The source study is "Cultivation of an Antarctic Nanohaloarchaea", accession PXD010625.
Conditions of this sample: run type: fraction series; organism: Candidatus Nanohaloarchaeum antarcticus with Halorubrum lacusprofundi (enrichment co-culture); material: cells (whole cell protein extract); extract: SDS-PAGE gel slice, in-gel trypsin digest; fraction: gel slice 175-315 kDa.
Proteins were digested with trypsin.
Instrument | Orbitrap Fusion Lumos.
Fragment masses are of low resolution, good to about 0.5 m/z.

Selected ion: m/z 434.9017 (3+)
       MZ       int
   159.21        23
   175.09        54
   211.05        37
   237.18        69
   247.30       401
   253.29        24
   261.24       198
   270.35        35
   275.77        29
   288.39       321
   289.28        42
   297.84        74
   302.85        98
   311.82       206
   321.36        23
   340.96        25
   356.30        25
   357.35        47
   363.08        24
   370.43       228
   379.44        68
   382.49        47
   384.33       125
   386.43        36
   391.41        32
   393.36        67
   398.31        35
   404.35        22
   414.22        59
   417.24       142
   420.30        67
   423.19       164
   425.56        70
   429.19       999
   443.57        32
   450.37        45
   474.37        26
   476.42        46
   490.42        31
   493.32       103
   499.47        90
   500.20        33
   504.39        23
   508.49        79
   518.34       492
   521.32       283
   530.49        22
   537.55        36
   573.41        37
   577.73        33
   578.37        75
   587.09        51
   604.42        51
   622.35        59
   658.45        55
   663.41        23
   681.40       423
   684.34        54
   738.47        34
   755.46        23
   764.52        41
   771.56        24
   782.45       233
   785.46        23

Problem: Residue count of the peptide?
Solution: Its length is 11 residues.

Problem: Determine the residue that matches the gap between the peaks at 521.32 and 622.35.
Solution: Between the peaks lies a gap of 101.03, matching threonine (T), for which the residue mass is 101.05.

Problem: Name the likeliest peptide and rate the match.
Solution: IRGGHTYTEIR
Estimated probability: 0.99

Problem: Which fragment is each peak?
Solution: y_1 (175.09), b_5^2+ (261.24), y_2 (288.39), b_6-H2O^2+ (302.85), b_6^2+ (311.82), b_4 or b_7-H2O^2+ (384.33), y_3 (417.24), p-H2O^3+ (429.19), a_5 (493.32), b_9-H2O^2+ (499.47), y_4 (518.34), b_5 (521.32), b_6 (622.35), y_5 (681.40), y_6 (782.45), b_7 (785.46)

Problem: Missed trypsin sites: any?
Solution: 1 missed: after R2.

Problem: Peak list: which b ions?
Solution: b5, b6 and b7.